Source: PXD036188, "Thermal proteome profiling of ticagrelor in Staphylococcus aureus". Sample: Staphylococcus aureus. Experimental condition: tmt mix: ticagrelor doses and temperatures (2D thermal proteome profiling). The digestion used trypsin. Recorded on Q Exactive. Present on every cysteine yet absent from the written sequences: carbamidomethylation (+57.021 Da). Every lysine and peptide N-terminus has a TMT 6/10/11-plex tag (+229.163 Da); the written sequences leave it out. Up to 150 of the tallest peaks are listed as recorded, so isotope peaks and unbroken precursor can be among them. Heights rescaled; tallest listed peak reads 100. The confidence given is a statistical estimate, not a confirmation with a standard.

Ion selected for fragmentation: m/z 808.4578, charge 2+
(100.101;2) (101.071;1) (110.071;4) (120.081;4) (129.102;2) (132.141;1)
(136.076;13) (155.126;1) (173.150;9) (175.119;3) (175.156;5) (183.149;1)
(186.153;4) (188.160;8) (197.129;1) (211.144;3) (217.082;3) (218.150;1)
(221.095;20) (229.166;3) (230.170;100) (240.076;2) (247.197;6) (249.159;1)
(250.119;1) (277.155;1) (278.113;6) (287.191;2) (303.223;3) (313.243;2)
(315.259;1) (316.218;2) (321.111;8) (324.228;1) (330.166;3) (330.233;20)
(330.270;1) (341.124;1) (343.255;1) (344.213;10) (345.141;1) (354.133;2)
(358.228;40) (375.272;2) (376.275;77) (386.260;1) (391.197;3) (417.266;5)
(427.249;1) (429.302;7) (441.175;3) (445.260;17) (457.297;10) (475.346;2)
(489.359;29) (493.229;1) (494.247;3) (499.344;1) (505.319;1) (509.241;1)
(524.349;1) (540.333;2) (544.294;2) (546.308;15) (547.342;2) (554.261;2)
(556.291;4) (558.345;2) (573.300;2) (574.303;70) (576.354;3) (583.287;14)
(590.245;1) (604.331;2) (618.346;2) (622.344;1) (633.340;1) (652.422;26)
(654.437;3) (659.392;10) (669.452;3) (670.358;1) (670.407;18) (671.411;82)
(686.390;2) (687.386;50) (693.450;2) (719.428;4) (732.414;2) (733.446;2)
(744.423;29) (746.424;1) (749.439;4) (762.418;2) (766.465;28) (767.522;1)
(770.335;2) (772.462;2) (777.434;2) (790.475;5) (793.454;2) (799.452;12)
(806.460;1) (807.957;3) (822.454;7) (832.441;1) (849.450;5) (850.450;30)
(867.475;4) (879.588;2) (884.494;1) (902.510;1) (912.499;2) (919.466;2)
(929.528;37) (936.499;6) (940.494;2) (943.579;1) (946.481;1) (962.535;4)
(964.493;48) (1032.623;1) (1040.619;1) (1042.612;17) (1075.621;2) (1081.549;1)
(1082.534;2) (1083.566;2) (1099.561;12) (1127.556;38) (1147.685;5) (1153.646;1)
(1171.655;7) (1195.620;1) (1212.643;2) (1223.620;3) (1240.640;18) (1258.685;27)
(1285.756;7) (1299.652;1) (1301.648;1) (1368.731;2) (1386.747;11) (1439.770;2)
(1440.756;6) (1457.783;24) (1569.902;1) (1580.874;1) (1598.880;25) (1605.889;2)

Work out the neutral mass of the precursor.
It is 1614.901 Da, since (m/z − 1.00728) × 2 gives that value.

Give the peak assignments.
376.275 y1+
489.359 y2+
652.422 y3+
766.465 y4+
929.528 y5+
1042.612 y6+
1171.655 y7+
1258.685 y8+
358.228 b1+
445.260 b2+
574.303 b3+
687.386 b4+
850.450 b5+
964.493 b6+
1127.556 b7+
1240.640 b8+
749.439 y4-NH3+
912.499 y5-NH3+
1153.646 y7-H2O+
427.249 b2-H2O+
556.291 b3-H2O+
670.358 b4-NH3+
832.441 b5-H2O+
946.481 b6-H2O+
1223.620 b8-NH3+
330.233 a1+
417.266 a2+
546.308 a3+
659.392 a4+
822.454 a5+
936.499 a6+
1099.561 a7+
1212.643 a8+
799.452 precursor-H2O++
217.082 int SE
249.159 int IY-CO
250.119 int YN-CO
277.155 int IY
278.113 int YN
330.166 int SEI
391.197 int IYN
441.175 int YNY
493.229 int SEIY
554.261 int IYNY
101.071 Q immonium
136.076 Y immonium
230.170 tag ion

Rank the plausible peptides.
QSEIYNYIK
Certainty: secure, 99%
Could also be: none

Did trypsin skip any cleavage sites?
No, none.